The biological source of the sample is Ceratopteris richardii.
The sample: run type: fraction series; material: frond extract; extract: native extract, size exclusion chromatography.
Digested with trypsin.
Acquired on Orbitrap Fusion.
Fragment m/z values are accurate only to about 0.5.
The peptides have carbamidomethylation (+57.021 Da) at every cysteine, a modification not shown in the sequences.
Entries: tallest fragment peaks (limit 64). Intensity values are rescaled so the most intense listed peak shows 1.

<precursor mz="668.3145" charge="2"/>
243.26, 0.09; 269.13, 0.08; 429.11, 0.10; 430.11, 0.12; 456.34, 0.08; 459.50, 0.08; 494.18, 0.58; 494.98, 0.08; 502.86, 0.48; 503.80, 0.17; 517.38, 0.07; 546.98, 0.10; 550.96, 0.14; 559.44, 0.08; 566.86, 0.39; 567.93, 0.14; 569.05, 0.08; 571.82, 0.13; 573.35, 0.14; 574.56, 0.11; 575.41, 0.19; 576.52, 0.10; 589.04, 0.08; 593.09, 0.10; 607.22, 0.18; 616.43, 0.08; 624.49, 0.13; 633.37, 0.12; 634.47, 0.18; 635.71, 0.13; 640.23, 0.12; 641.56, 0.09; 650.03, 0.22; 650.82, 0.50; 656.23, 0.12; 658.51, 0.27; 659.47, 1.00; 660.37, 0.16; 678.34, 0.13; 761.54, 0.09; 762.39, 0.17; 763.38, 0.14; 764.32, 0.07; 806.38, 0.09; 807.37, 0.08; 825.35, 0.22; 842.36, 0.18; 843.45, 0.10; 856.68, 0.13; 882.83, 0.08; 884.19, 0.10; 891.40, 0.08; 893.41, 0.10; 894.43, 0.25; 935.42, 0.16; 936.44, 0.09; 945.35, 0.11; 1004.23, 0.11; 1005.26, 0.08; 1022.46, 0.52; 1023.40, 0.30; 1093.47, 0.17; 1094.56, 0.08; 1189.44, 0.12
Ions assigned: y4 = 494.18, y9-H2O²⁺ = 502.86, y5 = 607.22, b7-H2O = 640.23, precursor-H2O²⁺ = 659.47, y6 = 678.34, y7 = 806.38, b9-NH3 = 825.35, b9 = 842.36, b9 iso1 = 843.45, y8 = 935.42, y8 iso1 = 936.44, y9 = 1022.46, y9 iso1 = 1023.40, y10 = 1093.47, y10 iso1 = 1094.56, b12 = 1189.44
Call: GNAASEQALSEMK
Estimated probability: 99%
Modified residues: none; Theoretical neutral mass: 1334.6136 Da; Error: +0.6 ppm; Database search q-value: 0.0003; From protein: Histidine--tRNA ligase, cytoplasmic (KP509_23G033300, A0A8T2S1R0); Species: Ceratopteris richardii